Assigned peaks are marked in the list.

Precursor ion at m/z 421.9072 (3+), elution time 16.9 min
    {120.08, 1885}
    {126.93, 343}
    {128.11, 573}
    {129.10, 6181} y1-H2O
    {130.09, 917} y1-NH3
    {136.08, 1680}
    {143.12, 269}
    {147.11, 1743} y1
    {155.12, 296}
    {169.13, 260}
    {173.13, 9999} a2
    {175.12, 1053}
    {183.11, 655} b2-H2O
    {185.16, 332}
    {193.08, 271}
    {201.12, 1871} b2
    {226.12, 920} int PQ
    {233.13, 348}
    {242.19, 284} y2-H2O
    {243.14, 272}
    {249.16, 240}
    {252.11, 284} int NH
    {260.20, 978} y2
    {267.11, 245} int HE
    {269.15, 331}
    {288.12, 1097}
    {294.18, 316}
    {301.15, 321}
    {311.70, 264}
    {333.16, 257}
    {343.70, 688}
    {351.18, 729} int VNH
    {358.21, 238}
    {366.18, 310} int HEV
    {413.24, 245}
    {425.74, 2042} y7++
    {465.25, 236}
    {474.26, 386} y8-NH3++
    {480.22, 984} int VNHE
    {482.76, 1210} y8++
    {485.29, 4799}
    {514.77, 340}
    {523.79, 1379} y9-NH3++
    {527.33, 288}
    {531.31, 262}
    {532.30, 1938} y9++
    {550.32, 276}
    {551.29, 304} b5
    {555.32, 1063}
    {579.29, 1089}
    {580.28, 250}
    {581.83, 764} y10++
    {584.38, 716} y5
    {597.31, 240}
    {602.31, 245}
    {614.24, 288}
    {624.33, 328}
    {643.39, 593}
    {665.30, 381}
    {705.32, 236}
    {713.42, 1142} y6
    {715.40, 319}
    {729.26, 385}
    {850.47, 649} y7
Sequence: TVVNHEVPQLK, probability 99%
PTMs: none
Molecular formula: C56H94N16O17
Calculated mass: 1262.6983 Da
Share of listed intensity explained: 61%
Bonds covered: 8 of 10
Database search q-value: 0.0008
Neutral mass: 1262.700 Da
Order not fixed by the main ion series: V7-Q9

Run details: The digestion used trypsin. MS2 fragmentation method: HCD.